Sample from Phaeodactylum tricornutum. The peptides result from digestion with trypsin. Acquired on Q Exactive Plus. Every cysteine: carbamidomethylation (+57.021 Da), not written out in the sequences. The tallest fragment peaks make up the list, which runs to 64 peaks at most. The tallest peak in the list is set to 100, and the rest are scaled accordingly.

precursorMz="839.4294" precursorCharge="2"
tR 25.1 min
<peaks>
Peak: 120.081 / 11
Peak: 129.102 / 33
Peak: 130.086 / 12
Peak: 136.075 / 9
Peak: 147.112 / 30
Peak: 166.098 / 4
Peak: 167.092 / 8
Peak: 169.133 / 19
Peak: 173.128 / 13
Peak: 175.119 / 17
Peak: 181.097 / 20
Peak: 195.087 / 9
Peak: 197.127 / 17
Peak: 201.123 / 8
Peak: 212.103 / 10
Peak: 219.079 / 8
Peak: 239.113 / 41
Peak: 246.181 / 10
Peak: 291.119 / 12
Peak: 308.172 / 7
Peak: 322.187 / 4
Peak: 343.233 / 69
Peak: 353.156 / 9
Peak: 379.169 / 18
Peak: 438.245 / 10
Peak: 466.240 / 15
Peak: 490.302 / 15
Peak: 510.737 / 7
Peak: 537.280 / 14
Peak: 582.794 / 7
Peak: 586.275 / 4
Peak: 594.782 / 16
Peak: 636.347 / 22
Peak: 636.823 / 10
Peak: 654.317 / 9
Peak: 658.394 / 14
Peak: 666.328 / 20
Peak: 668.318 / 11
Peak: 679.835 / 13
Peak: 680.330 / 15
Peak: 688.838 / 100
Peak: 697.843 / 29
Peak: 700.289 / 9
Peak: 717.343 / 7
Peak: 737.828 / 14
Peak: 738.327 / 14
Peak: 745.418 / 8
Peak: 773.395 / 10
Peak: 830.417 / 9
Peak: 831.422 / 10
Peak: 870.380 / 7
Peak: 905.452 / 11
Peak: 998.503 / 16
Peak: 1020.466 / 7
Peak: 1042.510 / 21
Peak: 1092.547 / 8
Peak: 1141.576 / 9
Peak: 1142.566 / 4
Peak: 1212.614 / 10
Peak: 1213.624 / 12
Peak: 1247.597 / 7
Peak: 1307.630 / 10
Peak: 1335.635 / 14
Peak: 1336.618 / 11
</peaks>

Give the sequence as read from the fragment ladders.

The neutral mass of the precursor (m/z 839.4294, 2+) is 1676.844 Da.

The y ions, taken from the C-terminus, build up from water plus a proton (19.018):
y1 147.112: +128.094 = K
y2 246.181: +99.069 = V
y3 343.233: +97.052 = P
y4 490.302: +147.069 = F
y6 658.394: +168.092 = perhaps A + P (order unknown)
y7 745.418: +87.024 = S
y8 905.452: +160.034 = C(+57.02)
y9 1042.510: +137.058 = H
y10 1141.576: +99.066 = V
y11 1212.614: +71.038 = A
Whole peptide (MH+) minus the last y ion: 465.24 = a stretch of undetermined residues

The b-ion series, read from the N-terminus, with a start of 1.007 (one proton):
b2 239.113: +238.106 = perhaps H + T (order unknown)
b3 353.156: +114.043 = N
b4 466.240: +113.084 = L/I
b5 537.280: +71.040 = A
b6 636.347: +99.067 = V
b7 773.395: +137.048 = H
b9 1020.466: +247.071 = perhaps C(+57.02) + S (order unknown)
b(n) 1335.635: +315.169 = a stretch of undetermined residues
Taking water and the last b ion from MH+ leaves 324.21 = a stretch of undetermined residues

So far the sequence reads <gap 238.106>NLAVHCS<gap 168.092>FPVK, with masses in place of the unread parts. I and L are not distinguished.

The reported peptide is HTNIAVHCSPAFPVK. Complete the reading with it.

HT accounts for the 238.106 gap (calc. 238.107).
PA accounts for the 168.092 gap (calc. 168.090).
The whole peptide comes to 1676.846 Da, against 1676.844 measured.

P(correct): 0.99
Interpreted peaks:
120.081	imm F
129.102	y1-H2O
130.086	y1-NH3
147.112	y1
169.133	internal PV-CO
197.127	internal PV
239.113	b2
246.181	y2
308.172	internal AVH
343.233	y3
353.156	b3
438.245	a4
466.240	b4
490.302	y4
510.737	b9 2+
537.280	b5
586.275	b11-NH3 2+
594.782	b11 2+
636.347	b6
658.394	y6
668.318	b12 2+
745.418	y7
773.395	b7
830.417	prec-H2O 2+
905.452	y8
1020.466	b9
1042.510	y9
1141.576	y10
1212.614	y11
1213.624	y11 13C
1307.630	a12
1335.635	b12